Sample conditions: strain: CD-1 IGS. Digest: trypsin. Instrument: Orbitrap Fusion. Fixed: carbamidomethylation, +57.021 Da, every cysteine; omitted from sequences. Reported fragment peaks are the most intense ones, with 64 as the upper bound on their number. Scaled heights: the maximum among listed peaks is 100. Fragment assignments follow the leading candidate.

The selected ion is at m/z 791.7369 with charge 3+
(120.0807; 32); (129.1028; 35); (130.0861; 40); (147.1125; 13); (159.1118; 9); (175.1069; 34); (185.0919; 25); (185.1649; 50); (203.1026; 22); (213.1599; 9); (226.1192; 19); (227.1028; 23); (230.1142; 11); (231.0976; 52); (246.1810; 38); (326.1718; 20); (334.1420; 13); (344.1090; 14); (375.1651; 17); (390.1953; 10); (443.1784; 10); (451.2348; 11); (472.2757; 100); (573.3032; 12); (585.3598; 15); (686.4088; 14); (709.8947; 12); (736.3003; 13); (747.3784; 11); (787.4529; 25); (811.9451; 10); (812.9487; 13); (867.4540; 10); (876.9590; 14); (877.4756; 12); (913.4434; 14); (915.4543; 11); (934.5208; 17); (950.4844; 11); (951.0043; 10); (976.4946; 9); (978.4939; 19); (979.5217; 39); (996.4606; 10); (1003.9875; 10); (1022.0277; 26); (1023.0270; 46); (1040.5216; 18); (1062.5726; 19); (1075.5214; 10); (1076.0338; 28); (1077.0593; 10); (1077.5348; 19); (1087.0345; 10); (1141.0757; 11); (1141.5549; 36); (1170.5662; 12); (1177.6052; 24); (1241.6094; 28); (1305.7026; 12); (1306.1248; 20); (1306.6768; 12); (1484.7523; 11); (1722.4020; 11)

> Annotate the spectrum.
147.1125 (y1) | 246.1810 (y2) | 472.2757 (y4) | 585.3598 (y5) | 686.4088 (y6) | 787.4529 (y7) | 934.5208 (y8) | 1062.5726 (y9) | 1177.6052 (y10) | 1305.7026 (y11) | 709.8947 (y12++) | 811.9451 (y14++) | 978.4939 (y17++) | 1022.0277 (y18++) | 203.1026 (b2) | 129.1028 (y1-H2O) | 130.0861 (y1-NH3) | 867.4540 (y15-H2O++) | 1077.0593 (y19-H2O++) | 1077.5348 (y19-NH3++) | 185.0919 (b2-H2O) | 175.1069 (a2) | 227.1028 (internal PE) | 230.1142 (internal TQ) | 326.1718 (internal PEV) | 334.1420 (internal GFE) | 120.0807 (F immonium)

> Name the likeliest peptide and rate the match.
#1 TTQSGFEGFLKDQFTTLPEVK - secure

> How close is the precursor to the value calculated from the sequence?
That is an error of -0.5 ppm, since the calculated m/z is 791.7373.

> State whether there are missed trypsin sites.
Missed cleavages: 1; C-terminal to K11.

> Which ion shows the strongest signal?
Peak at m/z 472.2757, assigned y4: the last 4 residues (PEVK), charge 1+.